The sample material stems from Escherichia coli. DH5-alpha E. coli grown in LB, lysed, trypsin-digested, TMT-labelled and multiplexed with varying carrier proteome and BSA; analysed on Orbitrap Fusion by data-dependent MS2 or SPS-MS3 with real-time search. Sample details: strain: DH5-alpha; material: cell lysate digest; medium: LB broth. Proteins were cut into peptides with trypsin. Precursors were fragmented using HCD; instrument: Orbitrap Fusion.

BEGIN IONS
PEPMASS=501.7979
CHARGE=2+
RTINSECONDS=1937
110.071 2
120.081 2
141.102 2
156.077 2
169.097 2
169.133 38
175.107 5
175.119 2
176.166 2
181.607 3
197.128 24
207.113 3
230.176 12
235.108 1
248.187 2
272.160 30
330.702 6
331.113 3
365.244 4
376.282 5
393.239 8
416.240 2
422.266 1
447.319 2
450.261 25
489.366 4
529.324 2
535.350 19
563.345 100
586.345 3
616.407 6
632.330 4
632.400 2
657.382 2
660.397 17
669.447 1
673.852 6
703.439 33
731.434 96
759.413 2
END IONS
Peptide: (+229.16)-YGLPAPVG (firm)
Elemental formula: C45[13C]4H76N9[15N]O12 | Calculated mass: 1001.5749 Da | Mass error: +6.4 ppm | Cleavages seen: 6 of 7 | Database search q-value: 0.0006 | Protein: Succinate--CoA ligase [ADP-forming] subunit beta (sucC, P0A838) | Residues: 15-22 | Taxon: Escherichia coli | Measured neutral mass: 1001.581 Da | Specificity: one end was not made by the enzyme | Residues the ladder does not order: V7-G8
Annotation:
m/z 141.102: int. PA-28
m/z 169.097: int. PA
m/z 169.133: int. PV-28
m/z 175.107: y2
m/z 197.128: int. PV
m/z 272.160: y3
m/z 365.244: a1
m/z 393.239: b1
m/z 422.266: a2
m/z 450.261: b2
m/z 535.350: a3
m/z 563.345: b3
m/z 632.400: a4
m/z 660.397: b4
m/z 703.439: a5
m/z 731.434: b5